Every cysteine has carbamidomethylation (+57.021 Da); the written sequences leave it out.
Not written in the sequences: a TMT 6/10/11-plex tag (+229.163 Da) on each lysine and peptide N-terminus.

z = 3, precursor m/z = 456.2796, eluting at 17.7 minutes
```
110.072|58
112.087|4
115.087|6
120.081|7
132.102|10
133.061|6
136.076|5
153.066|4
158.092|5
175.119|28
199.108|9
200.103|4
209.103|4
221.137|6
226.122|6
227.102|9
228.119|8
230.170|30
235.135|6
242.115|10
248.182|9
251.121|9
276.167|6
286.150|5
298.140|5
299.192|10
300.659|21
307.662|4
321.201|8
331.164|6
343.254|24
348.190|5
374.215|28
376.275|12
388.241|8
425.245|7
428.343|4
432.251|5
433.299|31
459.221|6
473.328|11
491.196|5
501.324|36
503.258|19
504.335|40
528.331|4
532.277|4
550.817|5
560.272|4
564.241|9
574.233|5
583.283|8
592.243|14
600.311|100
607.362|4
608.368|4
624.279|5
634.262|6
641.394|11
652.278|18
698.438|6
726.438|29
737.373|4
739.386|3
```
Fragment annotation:
110.072,imm. H
230.170,whole tag
321.201,y4++
376.275,y1
388.241,b2
425.245,y6-NH3++
432.251,b6++
433.299,y2
473.328,a3
501.324,b3
504.335,y3
641.394,y4
698.438,a5
726.438,b5
Best candidate: ASLPQHAGK
Chance of being right: 0.99
Alternative assignments: none
Modifications: only the fixed ones
Matched intensity: 37%
Organism: Rattus norvegicus
Order not shown by the fragments: A1-S2, P4-Q5

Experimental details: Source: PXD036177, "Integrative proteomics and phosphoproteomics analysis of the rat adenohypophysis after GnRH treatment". The sample material stems from Rattus norvegicus. Experimental condition: material: adenohypophysis; multiplexed conditions: negative control and GnRH (gonadorelin) treated. Peptides were generated by digestion with trypsin. The instrument in this experiment was Q Exactive HF; ions were fragmented by HCD.